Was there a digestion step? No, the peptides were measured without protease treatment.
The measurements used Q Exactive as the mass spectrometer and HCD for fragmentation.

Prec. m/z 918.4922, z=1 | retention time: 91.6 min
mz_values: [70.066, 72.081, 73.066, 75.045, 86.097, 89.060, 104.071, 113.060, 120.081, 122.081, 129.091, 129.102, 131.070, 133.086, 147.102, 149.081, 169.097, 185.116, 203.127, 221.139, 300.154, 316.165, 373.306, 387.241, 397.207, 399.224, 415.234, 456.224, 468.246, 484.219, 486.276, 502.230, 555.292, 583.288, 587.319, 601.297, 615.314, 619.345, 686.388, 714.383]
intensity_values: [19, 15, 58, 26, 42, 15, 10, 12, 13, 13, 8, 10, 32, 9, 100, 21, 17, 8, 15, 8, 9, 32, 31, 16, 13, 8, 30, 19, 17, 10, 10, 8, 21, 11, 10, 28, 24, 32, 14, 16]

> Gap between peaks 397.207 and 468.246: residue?
The separation is 71.039, consistent with alanine (A) at residue mass 71.037.

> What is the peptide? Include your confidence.
ADLPAFVSV (very strong, 99%)

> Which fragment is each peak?
70.07 (Imm-P), 72.08 (Imm-V), 86.10 (Imm-L/I), 120.08 (Imm-F), 300.15 (b3), 316.17 (PAF internal), 397.21 (b4), 415.23 (PAFV internal), 468.25 (b5), 587.32 (a6), 615.31 (b6), 619.35 (y6), 686.39 (a7), 714.38 (b7)

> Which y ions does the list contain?
y6.

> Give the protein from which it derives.
Asparagine synthetase domain-containing protein 1 (ASNSD1, Q9NWL6), residues 220 to 228.

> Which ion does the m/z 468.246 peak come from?
m/z 468.246 is identified as b5, representing the first 5 residues (ADLPA), charge 1+.

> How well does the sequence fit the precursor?
The expected m/z is 918.4931, making the error -1.0 ppm.